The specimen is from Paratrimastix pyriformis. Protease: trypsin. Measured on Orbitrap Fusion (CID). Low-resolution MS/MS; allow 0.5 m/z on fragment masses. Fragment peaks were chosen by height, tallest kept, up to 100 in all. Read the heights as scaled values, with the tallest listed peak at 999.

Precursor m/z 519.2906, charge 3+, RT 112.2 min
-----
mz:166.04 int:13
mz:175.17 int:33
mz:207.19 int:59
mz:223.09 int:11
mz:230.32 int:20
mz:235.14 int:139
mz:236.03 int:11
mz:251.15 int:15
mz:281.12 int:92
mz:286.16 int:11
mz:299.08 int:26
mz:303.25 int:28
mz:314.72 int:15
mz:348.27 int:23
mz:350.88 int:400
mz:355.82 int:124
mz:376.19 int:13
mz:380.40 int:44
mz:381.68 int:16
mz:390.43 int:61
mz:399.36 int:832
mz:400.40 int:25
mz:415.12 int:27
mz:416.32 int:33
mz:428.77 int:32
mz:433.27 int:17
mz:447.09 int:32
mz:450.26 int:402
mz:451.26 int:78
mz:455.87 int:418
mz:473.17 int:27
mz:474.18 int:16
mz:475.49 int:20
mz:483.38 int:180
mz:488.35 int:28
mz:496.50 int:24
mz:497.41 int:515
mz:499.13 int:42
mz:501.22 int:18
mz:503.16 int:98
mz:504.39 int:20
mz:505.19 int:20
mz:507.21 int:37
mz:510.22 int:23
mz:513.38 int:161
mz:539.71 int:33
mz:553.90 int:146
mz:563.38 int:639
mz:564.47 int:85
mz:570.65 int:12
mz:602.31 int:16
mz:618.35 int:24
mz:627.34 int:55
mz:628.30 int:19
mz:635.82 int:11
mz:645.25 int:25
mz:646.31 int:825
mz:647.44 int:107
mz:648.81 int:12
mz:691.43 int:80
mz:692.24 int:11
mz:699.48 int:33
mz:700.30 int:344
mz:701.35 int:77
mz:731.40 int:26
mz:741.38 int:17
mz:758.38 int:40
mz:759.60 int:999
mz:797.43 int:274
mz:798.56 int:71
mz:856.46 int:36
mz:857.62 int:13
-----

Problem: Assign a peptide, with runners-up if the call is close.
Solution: (tmt)-WTELPHLFQR, 99%

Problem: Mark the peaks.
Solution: 175.17 y1; 303.25 y2; 350.88 y5(2+); 399.36 y6(2+); 416.32 b1; 428.77 b5(2+); 450.26 y3; 451.26 y3 13C; 455.87 y7(2+); 497.41 b6(2+); 513.38 precursor-18(3+); 553.90 b7(2+); 563.38 y4; 564.47 y4 13C; 627.34 b8(2+); 646.31 b3; 647.44 b3 13C; 691.43 b9(2+); 700.30 y5; 701.35 y5 13C; 731.40 a4; 797.43 y6; 798.56 y6 13C; 856.46 b5; 857.62 b5 13C

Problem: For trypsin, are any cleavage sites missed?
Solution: The peptide contains none.

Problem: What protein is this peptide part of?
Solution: Trafficking protein particle complex subunit 8 (PAPYR_5739, A0ABQ8UJE2), residues 415 to 424.

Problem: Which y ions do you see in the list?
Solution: y1, y2, y3, y4, y5, y6 and y7.